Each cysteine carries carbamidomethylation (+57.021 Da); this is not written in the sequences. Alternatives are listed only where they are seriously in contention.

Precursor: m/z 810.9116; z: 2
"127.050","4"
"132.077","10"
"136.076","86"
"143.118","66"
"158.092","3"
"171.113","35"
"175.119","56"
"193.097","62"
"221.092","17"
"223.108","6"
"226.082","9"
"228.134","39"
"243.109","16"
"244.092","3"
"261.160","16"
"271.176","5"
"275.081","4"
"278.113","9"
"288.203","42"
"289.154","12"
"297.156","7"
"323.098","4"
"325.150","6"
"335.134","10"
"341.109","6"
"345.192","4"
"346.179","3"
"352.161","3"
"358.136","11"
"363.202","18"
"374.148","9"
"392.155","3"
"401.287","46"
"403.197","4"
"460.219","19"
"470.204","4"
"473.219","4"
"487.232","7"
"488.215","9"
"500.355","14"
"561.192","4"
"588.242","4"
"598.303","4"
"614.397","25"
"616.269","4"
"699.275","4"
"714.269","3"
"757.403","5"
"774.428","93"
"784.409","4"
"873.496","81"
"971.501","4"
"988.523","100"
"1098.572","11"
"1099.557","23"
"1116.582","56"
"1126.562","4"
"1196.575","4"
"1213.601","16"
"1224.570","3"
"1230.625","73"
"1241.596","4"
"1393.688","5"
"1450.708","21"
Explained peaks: 988.523 is y8, 774.428 is y6, 136.076 is imm Y, 873.496 is y7, 1230.625 is y10, 143.118 is a2, 193.097 is internal GY-28, 1116.582 is y9, 175.119 is y1, 401.287 is y3, 288.203 is y2, 228.134 is b3, 171.113 is b2, 614.397 is y5, 1099.557 is y9-17, 1450.708 is y12, 221.092 is internal GY, 243.109 is internal NQ, 1213.601 is y10-17, 500.355 is y4, 358.136 is internal NQD, 1098.572 is y9-18, 335.134 is internal GYN, 488.215 is b5-17, 374.148 is internal VCN, 278.113 is internal YN, 487.232 is b5-18, 757.403 is y6-17, 271.176 is y2-17, 1393.688 is y11, 275.081 is internal CN, 473.219 is internal VCNV, 971.501 is y8-17, 616.269 is b6-17, 158.092 is y1-17, 244.092 is internal QD
Peptide candidates: {"GIGYNQDVCNVILR": "firm, 99%"}
PTMs: only the fixed ones | Chemical formula: C69H113N21O22S | Precursor error: -0.2 ppm | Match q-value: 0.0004 | Measured neutral mass: 1619.809 Da | Stretches of unproven order: G1-I2

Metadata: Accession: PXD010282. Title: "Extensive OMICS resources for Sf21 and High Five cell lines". The study's record names Spodoptera frugiperda and Trichoplusia ni. Recorded for this sample: strain: Sf21; material: cells; extract: tryptic peptides, high pH reversed-phase prefractionated; method: MaxQuant Andromeda peak list, HCD FTMS. Proteolytic enzyme: trypsin. Fragments with a clear isotope pattern were recalculated as singly charged ions.